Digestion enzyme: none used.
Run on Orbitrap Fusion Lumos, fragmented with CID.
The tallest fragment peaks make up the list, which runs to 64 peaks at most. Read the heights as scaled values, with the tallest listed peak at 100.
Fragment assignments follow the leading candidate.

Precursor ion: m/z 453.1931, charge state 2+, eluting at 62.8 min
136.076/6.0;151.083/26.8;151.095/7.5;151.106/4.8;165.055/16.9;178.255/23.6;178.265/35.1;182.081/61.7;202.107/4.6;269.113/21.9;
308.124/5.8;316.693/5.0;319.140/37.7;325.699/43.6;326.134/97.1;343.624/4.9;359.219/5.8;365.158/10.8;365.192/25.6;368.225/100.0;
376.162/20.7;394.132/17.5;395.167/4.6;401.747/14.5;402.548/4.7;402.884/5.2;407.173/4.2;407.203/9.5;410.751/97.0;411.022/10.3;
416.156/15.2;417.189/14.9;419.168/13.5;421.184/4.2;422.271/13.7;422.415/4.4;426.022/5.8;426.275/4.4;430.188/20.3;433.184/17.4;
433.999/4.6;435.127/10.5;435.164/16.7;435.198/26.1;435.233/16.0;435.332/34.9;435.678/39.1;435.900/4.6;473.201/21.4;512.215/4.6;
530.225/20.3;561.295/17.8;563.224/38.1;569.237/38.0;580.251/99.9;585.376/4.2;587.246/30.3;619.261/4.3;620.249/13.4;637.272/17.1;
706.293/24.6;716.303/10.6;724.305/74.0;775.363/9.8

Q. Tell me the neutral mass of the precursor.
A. In daltons, 904.372, from (m/z − 1.00728) × 2.

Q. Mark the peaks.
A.
- y1 +Y, 182.081
- y2 +S, 269.113
- y3 +G, 326.134
- y4 +F, 473.201
- y5 +G, 530.225
- y6 +G, 587.246
- b3 +NGF, 319.140
- b4 +G, 376.162
- b5 +G, 433.184
- b6 +F, 580.251
- b7 +G, 637.272
- b8 +S, 724.305
- y3-H2O, 308.124
- y5-H2O, 512.215
- y6-H2O, 569.237
- y7-H2O, 716.303
- b5-NH3, 416.156
- b6-NH3, 563.224
- b7-H2O, 619.261
- b7-NH3, 620.249
- b8-H2O, 706.293
- imm(Y), 136.076

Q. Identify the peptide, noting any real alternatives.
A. NGFGGFGSY
How sure: 99%
Competing matches: none

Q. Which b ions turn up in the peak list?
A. b3, b4, b5, b6, b7 and b8.

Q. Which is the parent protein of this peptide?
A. Heterogeneous nuclear ribonucleoprotein A0 (HNRNPA0, Q13151), residues 250 to 258.

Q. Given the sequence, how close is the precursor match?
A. The expected m/z is 453.1930, making the error +0.1 ppm.